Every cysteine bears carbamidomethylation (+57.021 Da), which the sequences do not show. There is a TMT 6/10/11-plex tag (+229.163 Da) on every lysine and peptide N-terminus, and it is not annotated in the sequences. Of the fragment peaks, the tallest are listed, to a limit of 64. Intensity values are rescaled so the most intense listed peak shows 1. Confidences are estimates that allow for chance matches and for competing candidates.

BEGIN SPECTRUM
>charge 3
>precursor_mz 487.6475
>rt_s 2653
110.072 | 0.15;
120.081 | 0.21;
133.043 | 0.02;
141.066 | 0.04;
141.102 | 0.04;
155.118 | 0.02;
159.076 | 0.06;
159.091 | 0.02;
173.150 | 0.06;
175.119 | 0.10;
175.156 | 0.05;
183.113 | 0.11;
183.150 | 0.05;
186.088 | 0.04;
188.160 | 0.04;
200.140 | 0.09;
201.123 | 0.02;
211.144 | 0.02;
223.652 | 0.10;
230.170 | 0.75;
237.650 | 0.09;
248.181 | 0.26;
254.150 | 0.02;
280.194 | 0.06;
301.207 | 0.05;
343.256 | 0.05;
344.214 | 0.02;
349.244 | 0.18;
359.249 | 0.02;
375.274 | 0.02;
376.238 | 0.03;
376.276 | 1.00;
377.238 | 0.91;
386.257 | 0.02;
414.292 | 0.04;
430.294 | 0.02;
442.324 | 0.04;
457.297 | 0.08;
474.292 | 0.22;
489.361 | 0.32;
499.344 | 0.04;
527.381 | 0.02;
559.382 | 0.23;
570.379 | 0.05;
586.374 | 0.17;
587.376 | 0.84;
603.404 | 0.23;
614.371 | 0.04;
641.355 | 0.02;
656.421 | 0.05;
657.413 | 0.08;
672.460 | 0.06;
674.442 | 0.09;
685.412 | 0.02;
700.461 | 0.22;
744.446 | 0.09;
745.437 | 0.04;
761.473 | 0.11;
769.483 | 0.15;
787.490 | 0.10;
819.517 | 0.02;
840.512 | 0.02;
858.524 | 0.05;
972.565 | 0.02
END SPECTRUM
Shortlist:
#1 FPILSANIK 99%
Modified residues: only the fixed ones | Elemental formula: C64[13C]8H119N13[15N]2O16 | Calculated mass: 1459.9168 Da | Precursor mass error: +2.6 ppm | Matched intensity: 77% | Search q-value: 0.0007 | Taxon: Homo sapiens | Precursor neutral mass: 1459.921 Da | Residues the ladder does not order: none
Assigned peaks: {"120.081": "immonium F", "141.066": "internal SA-H2O", "159.076": "internal SA", "183.113": "internal LS-H2O", "183.150": "internal PI-CO", "186.088": "internal AN", "201.123": "internal LS", "211.144": "internal PI", "230.170": "cleaved tag", "349.244": "a1", "359.249": "y1-NH3", "376.276": "y1", "377.238": "b1", "474.292": "b2", "489.361": "y2", "559.382": "a3", "586.374": "y3-NH3", "587.376": "b3", "603.404": "y3", "657.413": "y4-NH3", "674.442": "y4", "700.461": "b4", "744.446": "y5-NH3", "761.473": "y5", "769.483": "b5-H2O", "787.490": "b5", "840.512": "b6-H2O", "858.524": "b6", "972.565": "b7"}

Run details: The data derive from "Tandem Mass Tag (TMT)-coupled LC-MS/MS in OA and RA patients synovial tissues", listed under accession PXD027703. Sample: Homo sapiens. Sample details: run type: fraction series; material: synovial tissue; mixed groups: rheumatoid arthritis pools and osteoarthritis pools; extract: high pH reversed-phase peptide fraction. Proteolysis: trypsin. Instrument = Q Exactive; fragmentation = HCD.